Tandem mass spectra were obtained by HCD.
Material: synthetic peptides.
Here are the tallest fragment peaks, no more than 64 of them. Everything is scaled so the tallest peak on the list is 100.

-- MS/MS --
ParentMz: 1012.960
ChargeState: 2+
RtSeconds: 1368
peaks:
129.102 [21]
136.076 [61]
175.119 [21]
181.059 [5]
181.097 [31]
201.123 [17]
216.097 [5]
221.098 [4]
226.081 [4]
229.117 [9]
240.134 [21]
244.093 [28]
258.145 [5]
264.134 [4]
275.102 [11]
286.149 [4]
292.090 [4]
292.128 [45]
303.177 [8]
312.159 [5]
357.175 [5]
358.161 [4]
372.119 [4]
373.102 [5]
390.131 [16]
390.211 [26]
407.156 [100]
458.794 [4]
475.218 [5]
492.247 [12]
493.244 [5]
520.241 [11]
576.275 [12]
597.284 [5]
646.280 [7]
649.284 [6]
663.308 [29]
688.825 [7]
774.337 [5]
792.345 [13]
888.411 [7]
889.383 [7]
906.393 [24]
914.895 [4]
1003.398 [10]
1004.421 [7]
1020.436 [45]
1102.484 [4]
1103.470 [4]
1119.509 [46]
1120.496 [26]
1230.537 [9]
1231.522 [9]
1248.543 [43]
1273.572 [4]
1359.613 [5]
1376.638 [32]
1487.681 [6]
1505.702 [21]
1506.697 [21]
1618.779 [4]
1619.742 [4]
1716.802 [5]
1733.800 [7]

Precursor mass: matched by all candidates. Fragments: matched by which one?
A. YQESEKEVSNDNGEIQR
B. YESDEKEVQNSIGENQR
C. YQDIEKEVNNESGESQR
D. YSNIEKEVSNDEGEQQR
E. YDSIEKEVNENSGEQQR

YQDIEKEVNNESGESQR, labeled C. Matched fragment ions of the b and y series: 4 for A, 2 for B, 20 for C, 3 for D and 2 for E.

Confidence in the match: 99%
Peak annotations: 136.08 (imm Y) | 175.12 (y1) | 201.12 (internal DI-CO) | 216.10 (internal SQ) | 229.12 (internal DI) | 240.13 (internal EK-H2O) | 244.09 (internal QD) | 258.15 (internal EK) | 264.13 (a2) | 275.10 (b2-NH3) | 286.15 (y2-NH3) | 292.13 (b2) | 303.18 (y2) | 357.18 (internal QDI) | 358.16 (internal DIE) | 390.13 (b3-NH3) | 390.21 (y3) | 407.16 (b3) | 492.25 (a4) | 520.24 (b4) | 576.28 (y5) | 646.28 (y6-NH3) | 649.28 (b5) | 663.31 (y6) | 688.83 (y12++) | 774.34 (y7-H2O) | 792.35 (y7) | 888.41 (b7-H2O) | 889.38 (b7-NH3) | 906.39 (y8) | 1003.40 (y9-NH3) | 1020.44 (y9) | 1119.51 (y10) | 1230.54 (y11-H2O) | 1231.52 (y11-NH3) | 1248.54 (y11) | 1359.61 (y12-NH3) | 1376.64 (y12) | 1487.68 (y13-H2O) | 1505.70 (y13) | 1506.70 (b13) | 1618.78 (y14) | 1733.80 (y15)